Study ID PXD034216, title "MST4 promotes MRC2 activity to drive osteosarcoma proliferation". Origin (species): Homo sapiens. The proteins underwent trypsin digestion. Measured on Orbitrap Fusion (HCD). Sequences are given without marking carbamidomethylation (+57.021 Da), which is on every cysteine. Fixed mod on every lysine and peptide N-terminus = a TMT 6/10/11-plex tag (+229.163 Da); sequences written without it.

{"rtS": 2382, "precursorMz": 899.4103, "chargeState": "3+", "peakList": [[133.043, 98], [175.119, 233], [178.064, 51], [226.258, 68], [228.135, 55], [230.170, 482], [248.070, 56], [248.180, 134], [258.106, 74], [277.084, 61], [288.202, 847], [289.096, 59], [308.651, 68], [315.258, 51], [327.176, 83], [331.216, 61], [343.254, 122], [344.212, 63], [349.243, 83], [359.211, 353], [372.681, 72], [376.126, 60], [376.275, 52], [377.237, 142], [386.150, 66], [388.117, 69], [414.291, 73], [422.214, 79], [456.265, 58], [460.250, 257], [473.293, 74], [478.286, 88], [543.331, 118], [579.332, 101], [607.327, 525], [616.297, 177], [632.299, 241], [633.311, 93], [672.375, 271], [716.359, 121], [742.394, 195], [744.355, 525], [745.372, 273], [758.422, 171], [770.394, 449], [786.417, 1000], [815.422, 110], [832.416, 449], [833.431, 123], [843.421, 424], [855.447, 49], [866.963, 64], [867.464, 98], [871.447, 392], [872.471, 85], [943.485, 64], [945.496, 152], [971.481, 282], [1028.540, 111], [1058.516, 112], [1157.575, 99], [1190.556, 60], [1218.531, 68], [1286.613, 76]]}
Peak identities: 175.119 (y1) | 288.202 (y2) | 460.250 (y4) | 632.299 (y6) | 832.416 (y8) | 945.496 (y9) | 359.211 (b1) | 456.265 (b2) | 616.297 (b3) | 744.355 (b4) | 843.421 (b5) | 971.481 (b6) | 1058.516 (b7) | 1218.531 (b8) | 1028.540 (y10-CH4SO) | 1157.575 (y11-CH4SO) | 1286.613 (y12-CH4SO) | 331.216 (a1) | 716.359 (a4) | 815.422 (a5) | 943.485 (a6) | 228.135 (internal QV) | 248.070 (internal SC) | 258.106 (internal QE) | 277.084 (internal EM(ox)) | 289.096 (internal CQ) | 376.126 (internal QSC) | 386.150 (internal PCQ) | 133.043 (imm. C(cam)) | 230.170 (cleaved tag)
Sequences that fit:
  EPCQVQSCQEEM(ox)ISLGDGDIR | very strong, 99%
Elemental formula: C105[13C]4H179N30[15N]O42S3; Calculated mass: 2695.2091 Da; Mass error: +0.0 ppm; Share of listed intensity explained: 52%; Bond coverage: 14 of 20; From protein: Condensin complex subunit 2 (NCAPH, Q15003); Taxon: Homo sapiens; Order taken from the database: Q9-M12, S14-L15, G16-D17, G18-D19